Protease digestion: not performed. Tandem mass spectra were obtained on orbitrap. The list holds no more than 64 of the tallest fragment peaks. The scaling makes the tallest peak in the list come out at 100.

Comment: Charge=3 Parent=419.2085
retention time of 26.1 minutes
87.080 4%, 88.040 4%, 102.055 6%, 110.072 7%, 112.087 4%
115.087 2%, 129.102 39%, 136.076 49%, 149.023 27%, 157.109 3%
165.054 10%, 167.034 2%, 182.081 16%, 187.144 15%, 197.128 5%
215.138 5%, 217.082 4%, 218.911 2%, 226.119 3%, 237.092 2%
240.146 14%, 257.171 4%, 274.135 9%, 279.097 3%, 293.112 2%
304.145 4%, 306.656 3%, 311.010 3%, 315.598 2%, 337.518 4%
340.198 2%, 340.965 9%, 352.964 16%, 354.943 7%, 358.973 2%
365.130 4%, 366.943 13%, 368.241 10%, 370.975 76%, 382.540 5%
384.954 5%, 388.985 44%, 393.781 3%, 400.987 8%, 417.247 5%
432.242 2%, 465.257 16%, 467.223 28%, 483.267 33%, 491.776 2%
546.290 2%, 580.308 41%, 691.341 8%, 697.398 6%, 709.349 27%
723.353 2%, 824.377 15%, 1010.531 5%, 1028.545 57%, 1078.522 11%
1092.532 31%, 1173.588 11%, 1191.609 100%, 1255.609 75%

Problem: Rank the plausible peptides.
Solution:
1) RM(ox)KDEIREY	0.99

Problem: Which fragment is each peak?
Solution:
88.04	D immonium
102.06	E immonium
112.09	R-NH3 immonium
136.08	Y immonium
182.08	y1
240.15	b2-CH4SO
274.14	b4²⁺
293.11	y2-H2O
304.15	b2
368.24	b3-CH4SO
432.24	b3
467.22	y3
483.27	b4-CH4SO
580.31	y4
691.34	y5-H2O
709.35	y5
824.38	y6
1010.53	b8-CH4SO
1255.61	precursor